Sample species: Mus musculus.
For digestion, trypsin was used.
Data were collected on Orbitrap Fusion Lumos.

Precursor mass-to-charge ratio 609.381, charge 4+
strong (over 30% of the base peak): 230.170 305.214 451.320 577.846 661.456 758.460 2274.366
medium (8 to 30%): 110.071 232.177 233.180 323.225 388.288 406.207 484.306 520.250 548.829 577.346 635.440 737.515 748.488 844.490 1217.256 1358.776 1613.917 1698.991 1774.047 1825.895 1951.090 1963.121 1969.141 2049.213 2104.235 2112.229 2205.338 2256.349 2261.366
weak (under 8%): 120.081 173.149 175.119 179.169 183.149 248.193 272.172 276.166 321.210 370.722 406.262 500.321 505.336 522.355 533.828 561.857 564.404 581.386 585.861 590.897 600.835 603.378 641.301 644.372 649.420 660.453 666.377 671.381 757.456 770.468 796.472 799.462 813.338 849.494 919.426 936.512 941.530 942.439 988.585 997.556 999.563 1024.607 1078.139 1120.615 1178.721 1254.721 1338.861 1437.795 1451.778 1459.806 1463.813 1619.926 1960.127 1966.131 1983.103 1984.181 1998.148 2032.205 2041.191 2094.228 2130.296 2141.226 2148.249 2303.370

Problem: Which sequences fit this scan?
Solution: {"(tmtpro)-K(tmtpro)TEEGTSK(tmtpro)PLK(tmtpro)": 0.99}

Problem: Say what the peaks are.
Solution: tag ion at 305.214, y1 at 451.320, b3²⁺ at 484.306, b4²⁺ at 548.829, y2 at 564.404, b5²⁺ at 577.346, y5²⁺ at 590.897, y3 at 661.456, b7²⁺ at 671.381, b1 at 737.515, y10²⁺ at 849.494, b6 at 1254.721, y7 at 1338.861, b8 at 1774.047, b10 at 1984.181